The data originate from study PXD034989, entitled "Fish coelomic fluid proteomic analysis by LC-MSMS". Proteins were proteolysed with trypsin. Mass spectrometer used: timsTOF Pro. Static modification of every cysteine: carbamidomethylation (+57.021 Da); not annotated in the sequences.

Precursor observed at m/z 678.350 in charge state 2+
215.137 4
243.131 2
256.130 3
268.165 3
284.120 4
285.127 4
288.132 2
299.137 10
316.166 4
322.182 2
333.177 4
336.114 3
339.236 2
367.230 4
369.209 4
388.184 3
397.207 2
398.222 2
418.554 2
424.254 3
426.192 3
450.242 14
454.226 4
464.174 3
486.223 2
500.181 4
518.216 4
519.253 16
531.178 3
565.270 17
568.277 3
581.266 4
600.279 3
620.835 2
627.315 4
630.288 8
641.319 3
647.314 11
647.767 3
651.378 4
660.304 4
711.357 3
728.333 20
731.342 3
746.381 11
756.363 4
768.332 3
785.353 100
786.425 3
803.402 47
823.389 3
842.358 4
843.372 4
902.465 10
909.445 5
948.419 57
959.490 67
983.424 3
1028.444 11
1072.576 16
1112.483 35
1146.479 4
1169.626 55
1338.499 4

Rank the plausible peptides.
DAPIGVGVQWEGK, very strong, 99%

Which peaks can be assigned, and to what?
y9 = 959.490, y11 = 1169.626, y7 = 803.402, y10 = 1072.576, y4 = 519.253, y6 = 746.381, y5 = 647.314, y8 = 902.465, y5-NH3 = 630.288, b5 = 454.226, a4 = 369.209, b3 = 284.120, y3 = 333.177, int PIGV = 367.230, int PIG = 268.165, int PIGVG = 424.254, a3 = 256.130, b4 = 397.207, y12++ = 620.835
Another precursor seems to contribute: EIYYGYDGAFR, 2+, precursor 677.31. Ions: b2 = 243.131, y4 = 450.242, y5 = 565.270, y6 = 728.333, y7 = 785.353, y8 = 948.419